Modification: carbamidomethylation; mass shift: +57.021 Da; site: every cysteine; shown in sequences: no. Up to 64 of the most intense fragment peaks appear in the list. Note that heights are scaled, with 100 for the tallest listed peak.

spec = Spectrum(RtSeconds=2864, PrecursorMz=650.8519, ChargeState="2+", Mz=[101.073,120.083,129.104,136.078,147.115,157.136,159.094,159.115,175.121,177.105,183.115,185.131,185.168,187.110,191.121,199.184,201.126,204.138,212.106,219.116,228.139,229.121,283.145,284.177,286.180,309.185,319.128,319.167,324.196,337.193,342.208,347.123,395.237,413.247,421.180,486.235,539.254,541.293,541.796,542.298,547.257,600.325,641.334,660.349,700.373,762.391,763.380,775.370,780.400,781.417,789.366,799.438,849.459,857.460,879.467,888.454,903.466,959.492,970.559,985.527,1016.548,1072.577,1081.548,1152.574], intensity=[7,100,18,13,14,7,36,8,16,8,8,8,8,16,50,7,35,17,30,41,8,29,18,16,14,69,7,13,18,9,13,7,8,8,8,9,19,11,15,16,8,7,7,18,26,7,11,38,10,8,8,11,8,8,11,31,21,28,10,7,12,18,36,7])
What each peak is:
175.12  y(1)
201.13  a(2)
229.12  b(2)
324.20  b(3)-H2O
342.21  b(3)
395.24  b(4)-H2O
413.25  b(4)
547.26  y(4)
775.37  y(6)
888.45  y(7)
959.49  y(8)
1072.58  y(9)
Possible identities: {"EVLAIDINEER": "firm"}
Modified residues: none
Formula: C55H93N15O21
Monoisotopic mass: 1299.6670 Da
Matched intensity: 22%
Bond coverage: 6 of 10
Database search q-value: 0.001
Organism: Brochothrix thermosphacta
Residues whose order the peaks leave open: E1-V2, D6-I7, N8-E10

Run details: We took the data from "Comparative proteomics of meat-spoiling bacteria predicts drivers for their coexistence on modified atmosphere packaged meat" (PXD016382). Recorded for this sample: material: bacterial cells; medium: meat simulation medium; time: exponential growth phase. Peptides were generated by digestion with trypsin. Data were collected with HCD fragmentation on Q Exactive HF-X.